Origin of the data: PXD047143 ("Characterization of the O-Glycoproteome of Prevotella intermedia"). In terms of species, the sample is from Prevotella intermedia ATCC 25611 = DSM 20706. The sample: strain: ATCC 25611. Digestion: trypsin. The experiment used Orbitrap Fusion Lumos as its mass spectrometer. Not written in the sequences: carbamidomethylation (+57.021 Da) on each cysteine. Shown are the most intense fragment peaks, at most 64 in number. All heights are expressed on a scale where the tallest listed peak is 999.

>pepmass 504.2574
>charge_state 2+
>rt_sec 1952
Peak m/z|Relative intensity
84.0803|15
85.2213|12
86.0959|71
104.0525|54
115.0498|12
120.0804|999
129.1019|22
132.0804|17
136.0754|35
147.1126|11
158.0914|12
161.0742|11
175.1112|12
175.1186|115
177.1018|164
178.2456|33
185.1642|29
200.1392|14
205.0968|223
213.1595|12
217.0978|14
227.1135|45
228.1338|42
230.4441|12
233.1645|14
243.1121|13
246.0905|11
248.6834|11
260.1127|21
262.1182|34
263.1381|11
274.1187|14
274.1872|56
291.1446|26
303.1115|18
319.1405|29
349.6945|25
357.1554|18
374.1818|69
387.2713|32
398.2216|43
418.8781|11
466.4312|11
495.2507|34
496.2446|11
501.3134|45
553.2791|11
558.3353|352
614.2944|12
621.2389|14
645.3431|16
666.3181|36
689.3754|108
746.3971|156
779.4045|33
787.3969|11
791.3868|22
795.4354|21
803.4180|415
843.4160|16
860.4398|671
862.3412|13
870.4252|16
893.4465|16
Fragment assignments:
ion	m/z
L/I immonium	86.0959
M immonium	104.0525
int GG	115.0498
F immonium	120.0804
y1-NH3	158.0914
y1	175.1186
a2	177.1018
int IV-CO	185.1642
int NI-CO	200.1392
b2	205.0968
int IV	213.1595
int NI	228.1338
int GGM	246.0905
b3	262.1182
y2	274.1872
a4	291.1446
int MGN	303.1115
b4	319.1405
y3	387.2713
precursor-H2O 2+	495.2507
y4	501.3134
y5	558.3353
b7	621.2389
y6	689.3754
y7	746.3971
y8	803.4180
y9-NH3	843.4160
y9	860.4398
Shortlist:
* FGGGMGNIVR (prob. 0.99)
Error: -1.6 ppm | Explained intensity: 84% | Bond coverage: 9 of 9 | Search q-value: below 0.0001 | Measured neutral mass: 1006.500 Da | Order taken from the database: none